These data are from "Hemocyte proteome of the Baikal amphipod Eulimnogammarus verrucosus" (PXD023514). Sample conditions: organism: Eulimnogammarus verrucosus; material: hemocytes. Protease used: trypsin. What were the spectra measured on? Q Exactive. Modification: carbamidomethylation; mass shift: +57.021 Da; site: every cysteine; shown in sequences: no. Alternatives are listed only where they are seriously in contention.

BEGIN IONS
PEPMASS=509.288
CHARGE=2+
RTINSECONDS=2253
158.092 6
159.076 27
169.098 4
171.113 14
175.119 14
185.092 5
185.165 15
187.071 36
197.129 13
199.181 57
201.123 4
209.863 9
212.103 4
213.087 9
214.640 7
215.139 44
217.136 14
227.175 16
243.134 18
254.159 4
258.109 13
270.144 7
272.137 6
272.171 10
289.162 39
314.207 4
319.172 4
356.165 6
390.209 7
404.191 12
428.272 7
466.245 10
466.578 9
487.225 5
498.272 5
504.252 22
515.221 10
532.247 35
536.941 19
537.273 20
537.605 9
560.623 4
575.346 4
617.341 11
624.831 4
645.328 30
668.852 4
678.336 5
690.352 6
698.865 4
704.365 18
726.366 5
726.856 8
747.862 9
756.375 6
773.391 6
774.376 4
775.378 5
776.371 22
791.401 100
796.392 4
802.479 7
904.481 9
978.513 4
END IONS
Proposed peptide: LLSSINASGR (99%)
Formula: C42H76N14O15 | Cleavages seen: 8 of 9 | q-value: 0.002 | Order taken from the database: S8-G9
Marked peaks:
* 158.092 = y1-NH3
* 175.119 = y1
* 199.181 = a2
* 227.175 = b2
* 314.207 = b3
* 319.172 = y3
* 390.209 = y4
* 487.225 = y5-NH3
* 504.252 = y5
* 617.341 = y6
* 704.365 = y7
* 773.391 = y8-H2O
* 774.376 = y8-NH3
* 791.401 = y8
* 904.481 = y9